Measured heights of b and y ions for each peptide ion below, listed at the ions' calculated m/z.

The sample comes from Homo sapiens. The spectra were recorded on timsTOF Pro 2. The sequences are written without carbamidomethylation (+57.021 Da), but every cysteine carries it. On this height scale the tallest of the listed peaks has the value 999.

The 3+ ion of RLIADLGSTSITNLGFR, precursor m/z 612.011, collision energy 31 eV
322.187 272 y2
341.716 194 b6 2+
370.227 222 b7 2+
379.209 544 y3
410.737 128 y7 2+
413.743 616 b8 2+
454.314 239 b4
464.267 139 b9 2+
492.293 455 y4
569.341 999 b5
606.336 189 y5
614.848 72 b12 2+
633.346 178 y12 2+
682.425 250 b6
707.383 866 y6
739.446 266 b7
820.468 166 y7
826.478 150 b8
907.500 455 y8
927.526 322 b9
1008.547 250 y9
1014.558 283 b10
1127.642 61 b11
1228.690 161 b12

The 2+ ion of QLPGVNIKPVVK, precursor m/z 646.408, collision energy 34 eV
442.302 734 y4
683.481 224 y6
797.524 387 y7
953.614 316 y9
1050.667 999 y10

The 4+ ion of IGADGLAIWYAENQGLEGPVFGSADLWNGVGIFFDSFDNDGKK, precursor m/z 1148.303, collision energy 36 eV
357.177 999 b4
561.299 593 y5
598.320 626 b7
711.404 525 b8
897.483 525 b9
1060.546 711 b10
1123.032 406 y20 2+
1131.583 677 b11
1166.548 728 y21 2+
1195.058 169 y22 2+
1260.626 711 b12
1268.593 390 y23 2+
1318.127 847 y24 2+
1366.653 390 y25 2+
1395.164 762 y26 2+
1459.685 169 y27 2+
1502.727 186 b14
1516.227 390 y28 2+
1544.738 406 y29 2+